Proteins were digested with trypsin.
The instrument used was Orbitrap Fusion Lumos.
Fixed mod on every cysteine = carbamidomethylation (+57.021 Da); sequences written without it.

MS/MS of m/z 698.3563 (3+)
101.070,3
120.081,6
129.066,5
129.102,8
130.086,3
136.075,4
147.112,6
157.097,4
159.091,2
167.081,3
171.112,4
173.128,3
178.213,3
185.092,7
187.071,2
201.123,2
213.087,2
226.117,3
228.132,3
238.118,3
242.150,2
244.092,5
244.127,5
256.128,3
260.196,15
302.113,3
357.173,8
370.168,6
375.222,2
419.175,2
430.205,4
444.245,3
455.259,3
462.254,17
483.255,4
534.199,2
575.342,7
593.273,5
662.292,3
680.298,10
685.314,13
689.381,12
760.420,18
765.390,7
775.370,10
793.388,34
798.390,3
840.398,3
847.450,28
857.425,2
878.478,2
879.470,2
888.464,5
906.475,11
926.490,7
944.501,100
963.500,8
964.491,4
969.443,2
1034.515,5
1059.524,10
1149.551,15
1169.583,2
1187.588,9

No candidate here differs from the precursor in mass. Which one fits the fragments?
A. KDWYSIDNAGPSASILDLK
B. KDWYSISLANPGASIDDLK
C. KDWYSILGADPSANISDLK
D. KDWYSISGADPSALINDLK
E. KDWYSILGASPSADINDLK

Answer: C
The number of matched b and y ions is 8 for A, 8 for B, 20 for C, 8 for D and 13 for E.

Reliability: 99%
Peak annotations:
- GA-CO internal, 101.07
- GA internal, 129.07
- y1-H2O, 129.10
- y1-NH3, 130.09
- immonium Y, 136.08
- y1, 147.11
- PS-CO internal, 157.10
- immonium W, 159.09
- PS-H2O internal, 167.08
- LG internal, 171.11
- SI-CO internal, 173.13
- PS internal, 185.09
- AD internal, 187.07
- SI internal, 201.12
- DP internal, 213.09
- b2-H2O, 226.12
- NI internal, 228.13
- PSA-H2O internal, 238.12
- LGA internal, 242.15
- GAD internal, 244.09
- b2, 244.13
- PSA internal, 256.13
- y2, 260.20
- DW internal, 302.11
- LGAD internal, 357.17
- y3, 375.22
- b3, 430.21
- y4-H2O, 444.25
- y4, 462.25
- PSANI internal, 483.26
- y5, 575.34
- b4, 593.27
- b5-H2O, 662.29
- b5, 680.30
- y6, 689.38
- y7, 760.42
- a6, 765.39
- b6-H2O, 775.37
- b6, 793.39
- y8, 847.45
- a7, 878.48
- b7-H2O, 888.46
- b7, 906.48
- y9-H2O, 926.49
- y9, 944.50
- b8, 963.50
- b9, 1034.52
- y10, 1059.52
- b10, 1149.55
- y12-H2O, 1169.58
- y12, 1187.59